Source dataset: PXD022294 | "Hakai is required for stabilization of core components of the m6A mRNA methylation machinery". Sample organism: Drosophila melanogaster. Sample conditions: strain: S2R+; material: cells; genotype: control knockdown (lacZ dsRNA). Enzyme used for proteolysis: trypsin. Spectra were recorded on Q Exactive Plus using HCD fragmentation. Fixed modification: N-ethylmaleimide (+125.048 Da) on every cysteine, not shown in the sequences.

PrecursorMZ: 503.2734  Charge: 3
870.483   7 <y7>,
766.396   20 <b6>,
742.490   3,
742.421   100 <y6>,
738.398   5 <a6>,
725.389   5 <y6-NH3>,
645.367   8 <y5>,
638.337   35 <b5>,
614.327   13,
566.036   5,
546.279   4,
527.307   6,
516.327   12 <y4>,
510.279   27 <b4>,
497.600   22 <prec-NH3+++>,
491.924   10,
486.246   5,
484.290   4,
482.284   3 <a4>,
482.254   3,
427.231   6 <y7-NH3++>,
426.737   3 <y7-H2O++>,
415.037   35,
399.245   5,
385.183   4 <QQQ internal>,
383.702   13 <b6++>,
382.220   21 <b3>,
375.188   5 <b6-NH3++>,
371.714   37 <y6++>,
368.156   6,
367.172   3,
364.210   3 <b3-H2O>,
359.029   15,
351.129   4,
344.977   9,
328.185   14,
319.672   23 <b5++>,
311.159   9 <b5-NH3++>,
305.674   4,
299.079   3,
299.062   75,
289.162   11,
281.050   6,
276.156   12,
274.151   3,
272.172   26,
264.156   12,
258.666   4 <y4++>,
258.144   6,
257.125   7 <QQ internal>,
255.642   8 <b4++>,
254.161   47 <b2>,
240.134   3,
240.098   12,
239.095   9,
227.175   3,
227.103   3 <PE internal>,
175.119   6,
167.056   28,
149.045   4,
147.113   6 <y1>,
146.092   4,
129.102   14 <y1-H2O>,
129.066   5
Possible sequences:
- RPQQQQPENVRK [very high, 99%]
Calculated mass: 1506.8015 Da
Precursor mass error: -2.1 ppm
Intensity explained: 55%
Backbone bonds with an ion: 8 of 11
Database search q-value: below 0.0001
From protein: Beta-heavy-spectrin (kst, Q23980)
Protein positions: 33-44
Protein's organism: Drosophila melanogaster
Measured neutral mass: 1506.798 Da
Residues whose order the peaks leave open: R1-P2, N9-R11